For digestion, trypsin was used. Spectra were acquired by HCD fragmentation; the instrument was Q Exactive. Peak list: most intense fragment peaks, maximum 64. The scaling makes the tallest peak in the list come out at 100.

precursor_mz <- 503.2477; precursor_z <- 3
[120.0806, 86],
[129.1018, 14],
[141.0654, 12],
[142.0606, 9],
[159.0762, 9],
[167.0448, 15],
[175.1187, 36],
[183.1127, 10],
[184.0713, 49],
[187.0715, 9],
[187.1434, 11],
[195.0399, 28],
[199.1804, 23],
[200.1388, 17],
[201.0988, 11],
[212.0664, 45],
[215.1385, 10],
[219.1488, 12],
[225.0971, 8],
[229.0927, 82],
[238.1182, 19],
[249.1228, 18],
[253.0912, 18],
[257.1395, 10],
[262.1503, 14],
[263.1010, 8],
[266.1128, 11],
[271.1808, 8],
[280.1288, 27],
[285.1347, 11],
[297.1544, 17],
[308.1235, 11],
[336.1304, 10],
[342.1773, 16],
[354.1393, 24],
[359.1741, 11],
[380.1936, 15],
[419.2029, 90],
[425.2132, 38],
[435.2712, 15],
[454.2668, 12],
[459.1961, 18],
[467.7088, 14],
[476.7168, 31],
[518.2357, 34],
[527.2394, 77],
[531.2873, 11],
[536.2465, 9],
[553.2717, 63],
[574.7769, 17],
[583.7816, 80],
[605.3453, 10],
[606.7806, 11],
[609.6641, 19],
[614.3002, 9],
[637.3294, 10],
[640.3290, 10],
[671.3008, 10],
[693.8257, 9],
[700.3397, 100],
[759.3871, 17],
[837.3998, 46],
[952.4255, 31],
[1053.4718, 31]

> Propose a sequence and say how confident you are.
{"NNILTDHFQYSR": 0.99}

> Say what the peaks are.
175.12 y1; 262.15 y2; 425.21 y3; 553.27 y4; 700.34 y5; 837.40 y6; 419.20 y6^2+; 952.43 y7; 476.72 y7^2+; 1053.47 y8; 527.24 y8^2+; 583.78 y9^2+; 640.33 y10^2+; 229.09 b2; 342.18 b3; 536.25 y4-NH3; 467.71 y7-H2O^2+; 518.24 y8-H2O^2+; 574.78 y9-H2O^2+; 212.07 b2-NH3; 201.10 a2; 187.14 internal LT-CO; 215.14 internal LT; 225.10 internal DH-CO; 253.09 internal DH; 257.14 internal HF-CO; 285.13 internal HF; 336.13 internal TDH-H2O; 354.14 internal TDH; 120.08 imm F